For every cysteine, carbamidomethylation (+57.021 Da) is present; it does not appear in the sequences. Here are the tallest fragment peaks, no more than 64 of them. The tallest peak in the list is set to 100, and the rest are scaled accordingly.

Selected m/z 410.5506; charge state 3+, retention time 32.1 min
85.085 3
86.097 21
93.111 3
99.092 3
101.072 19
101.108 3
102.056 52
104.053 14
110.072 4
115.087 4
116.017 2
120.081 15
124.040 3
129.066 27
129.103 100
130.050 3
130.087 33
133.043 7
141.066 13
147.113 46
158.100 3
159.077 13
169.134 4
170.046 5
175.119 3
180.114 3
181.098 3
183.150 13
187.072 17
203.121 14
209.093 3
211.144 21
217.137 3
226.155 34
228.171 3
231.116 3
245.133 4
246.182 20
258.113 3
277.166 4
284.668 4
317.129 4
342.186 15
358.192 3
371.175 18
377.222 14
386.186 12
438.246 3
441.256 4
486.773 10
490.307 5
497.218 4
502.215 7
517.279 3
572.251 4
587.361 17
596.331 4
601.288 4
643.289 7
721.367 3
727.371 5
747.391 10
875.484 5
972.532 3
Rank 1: AGEPKCPLMVK (99%)
Modified residues: only the fixed ones
Molecular formula: C53H92N14O15S2
Theoretical neutral mass: 1228.6308 Da
Share of listed intensity explained: 67%
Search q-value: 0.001
Organism: Bos taurus
Annotation: immonium L/I = 86.097; a2 = 101.072; immonium K = 101.108; immonium E = 102.056; immonium M = 104.053; b2 = 129.066; y1-H2O = 129.103; y1-NH3 = 130.087; immonium C(cam) = 133.043; y1 = 147.113; y2-H2O = 228.171; y2 = 246.182; b3 = 258.113; int PLM = 342.186; int CPL = 371.175; y3 = 377.222; int PKC = 386.186; y7²⁺ = 438.246; int PLMV = 441.256; y8²⁺ = 486.773; y4 = 490.307; int CPLM = 502.215; y5 = 587.361; b6 = 643.289; y6 = 747.391; y7 = 875.484; y8 = 972.532

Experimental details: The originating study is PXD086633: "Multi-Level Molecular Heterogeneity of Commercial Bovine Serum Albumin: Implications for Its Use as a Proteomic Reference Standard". The origin of the sample is Bos taurus. Conditions of this sample: material: commercial serum albumin preparation; commercial source: VWR; extract: reduced, carbamidomethylated, trypsin digest. Proteins were proteolysed with trypsin. The mass spectrometer used was Q Exactive, with HCD as the fragmentation method.